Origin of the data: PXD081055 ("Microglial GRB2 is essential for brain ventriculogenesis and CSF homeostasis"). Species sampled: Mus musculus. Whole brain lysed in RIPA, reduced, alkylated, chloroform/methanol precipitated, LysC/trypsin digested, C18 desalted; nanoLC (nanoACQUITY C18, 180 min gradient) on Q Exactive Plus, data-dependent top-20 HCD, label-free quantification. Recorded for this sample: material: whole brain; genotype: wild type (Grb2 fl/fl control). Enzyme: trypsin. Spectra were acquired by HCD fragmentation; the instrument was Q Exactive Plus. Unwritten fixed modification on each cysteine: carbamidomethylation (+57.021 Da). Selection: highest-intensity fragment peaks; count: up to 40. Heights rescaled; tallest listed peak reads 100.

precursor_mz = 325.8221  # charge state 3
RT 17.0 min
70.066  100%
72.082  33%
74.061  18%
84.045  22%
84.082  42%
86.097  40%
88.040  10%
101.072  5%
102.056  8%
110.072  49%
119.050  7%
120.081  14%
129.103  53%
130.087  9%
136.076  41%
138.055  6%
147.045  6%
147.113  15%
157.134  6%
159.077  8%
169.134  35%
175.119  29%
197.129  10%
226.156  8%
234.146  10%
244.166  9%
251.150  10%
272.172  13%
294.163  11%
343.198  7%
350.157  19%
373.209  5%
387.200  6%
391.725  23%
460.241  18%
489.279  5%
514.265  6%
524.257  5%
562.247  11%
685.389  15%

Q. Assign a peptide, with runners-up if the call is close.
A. YLHEEER
Certainty: 95%
Also possible: none

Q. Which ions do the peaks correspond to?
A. 84.045 is immonium E-H2O, 86.097 is immonium L/I, 102.056 is immonium E, 110.072 is immonium H, 136.076 is immonium Y, 175.119 is y1, 350.157 is y5^2, 562.247 is y4